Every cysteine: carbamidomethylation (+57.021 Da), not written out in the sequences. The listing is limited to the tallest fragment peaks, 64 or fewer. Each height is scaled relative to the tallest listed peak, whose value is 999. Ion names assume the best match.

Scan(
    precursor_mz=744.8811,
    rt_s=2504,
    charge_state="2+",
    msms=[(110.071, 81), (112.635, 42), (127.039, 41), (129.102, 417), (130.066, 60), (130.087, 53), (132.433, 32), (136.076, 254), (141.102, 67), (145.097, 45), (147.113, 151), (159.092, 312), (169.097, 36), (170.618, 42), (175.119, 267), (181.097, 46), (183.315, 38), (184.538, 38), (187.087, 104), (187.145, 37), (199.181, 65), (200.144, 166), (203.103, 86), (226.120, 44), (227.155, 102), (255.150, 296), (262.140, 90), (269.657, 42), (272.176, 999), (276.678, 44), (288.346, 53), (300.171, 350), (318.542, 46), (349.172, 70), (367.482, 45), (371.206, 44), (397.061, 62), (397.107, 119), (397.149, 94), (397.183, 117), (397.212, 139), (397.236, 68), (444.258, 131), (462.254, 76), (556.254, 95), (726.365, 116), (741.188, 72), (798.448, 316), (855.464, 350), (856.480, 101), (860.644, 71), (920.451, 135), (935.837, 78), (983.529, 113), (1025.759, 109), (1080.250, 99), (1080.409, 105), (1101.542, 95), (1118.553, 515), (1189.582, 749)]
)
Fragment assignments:
| m/z | ion |
|---|---|
| 110.07 | imm(H) |
| 129.10 | y1-H2O |
| 130.09 | y1-NH3 |
| 136.08 | imm(Y) |
| 141.10 | int. AP-CO |
| 147.11 | y1 |
| 159.09 | imm(W) |
| 169.10 | int. AP |
| 262.14 | y2 |
| 272.18 | a2 |
| 300.17 | b2 |
| 349.17 | y3 |
| 371.21 | b3 |
| 462.25 | y4 |
| 556.25 | int. PTGHY |
| 726.37 | y6 |
| 920.45 | y8 |
| 1101.54 | y10-NH3 |
| 1118.55 | y10 |
| 1189.58 | y11 |
Possible identities:
1. WIAPTGHYTLSDK (0.99)
Mods: none
Formula: C69H101N17O20
Calculated mass: 1487.7409 Da
Precursor error: +4.5 ppm
Explained intensity: 55%
Cleavages seen: 8 of 12
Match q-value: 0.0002
Measured neutral mass: 1487.748 Da
Order taken from the database: W1-I2, P4-T5, G6-H7, Y8-T9

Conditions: In terms of species, the sample is from Schistosoma mansoni. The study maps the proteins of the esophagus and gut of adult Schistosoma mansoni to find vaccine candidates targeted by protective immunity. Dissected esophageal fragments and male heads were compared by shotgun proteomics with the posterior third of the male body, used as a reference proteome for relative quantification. Recorded for this sample: material: esophageal fragment; time: adult, 45 days after mouse infection. Peptides were generated by digestion with trypsin.